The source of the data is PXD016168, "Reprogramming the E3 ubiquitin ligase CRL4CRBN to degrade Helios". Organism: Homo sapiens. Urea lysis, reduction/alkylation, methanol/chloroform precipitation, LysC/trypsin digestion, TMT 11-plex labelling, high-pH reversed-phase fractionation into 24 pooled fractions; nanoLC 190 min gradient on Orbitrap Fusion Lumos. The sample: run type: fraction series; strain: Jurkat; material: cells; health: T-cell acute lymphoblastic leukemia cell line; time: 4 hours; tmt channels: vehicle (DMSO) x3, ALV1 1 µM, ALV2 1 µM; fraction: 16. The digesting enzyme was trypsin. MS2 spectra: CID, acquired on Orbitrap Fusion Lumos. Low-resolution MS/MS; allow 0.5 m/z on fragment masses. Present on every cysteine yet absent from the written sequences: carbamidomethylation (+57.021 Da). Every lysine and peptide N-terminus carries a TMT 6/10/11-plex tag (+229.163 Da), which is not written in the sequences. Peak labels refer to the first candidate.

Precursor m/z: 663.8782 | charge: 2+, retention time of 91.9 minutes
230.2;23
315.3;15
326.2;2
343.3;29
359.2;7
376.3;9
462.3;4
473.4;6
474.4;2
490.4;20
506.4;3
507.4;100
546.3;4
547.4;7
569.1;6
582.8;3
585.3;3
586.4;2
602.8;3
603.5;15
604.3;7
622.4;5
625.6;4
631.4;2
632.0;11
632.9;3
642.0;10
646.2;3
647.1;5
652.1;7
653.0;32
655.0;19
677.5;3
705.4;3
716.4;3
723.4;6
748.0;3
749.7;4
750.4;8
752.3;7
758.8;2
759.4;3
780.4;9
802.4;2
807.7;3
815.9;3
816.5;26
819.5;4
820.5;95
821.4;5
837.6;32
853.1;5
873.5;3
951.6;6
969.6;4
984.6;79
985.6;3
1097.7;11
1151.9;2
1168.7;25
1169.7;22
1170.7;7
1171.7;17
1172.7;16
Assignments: y2 at 507.4 | b6 at 820.5 | y7 at 984.6 | y6 at 837.6 | b1 at 343.3 | b2 at 490.4 | p-H2O(2+) at 655.0 | a1 at 315.3 | y5 at 780.4 | y1 at 376.3 | b3 at 547.4 | y1-NH3 at 359.2 | y4 at 723.4 | b7 at 951.6 | y3 at 622.4 | b6+i at 821.4 | a2 at 462.3 | y6-H2O at 819.5 | y7+i at 985.6 | a5 at 677.5 | b6-H2O at 802.4
Putative peptide: IFGGTDMK, secure
PTMs: only the fixed ones
Chemical formula: C54[13C]8H101N11[15N]2O16S
Calculated monoisotopic mass: 1325.7419 Da
Intensity explained: 58%
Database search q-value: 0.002
Organism: Homo sapiens
Cleavage: one end was not made by the enzyme
Order taken from the database: none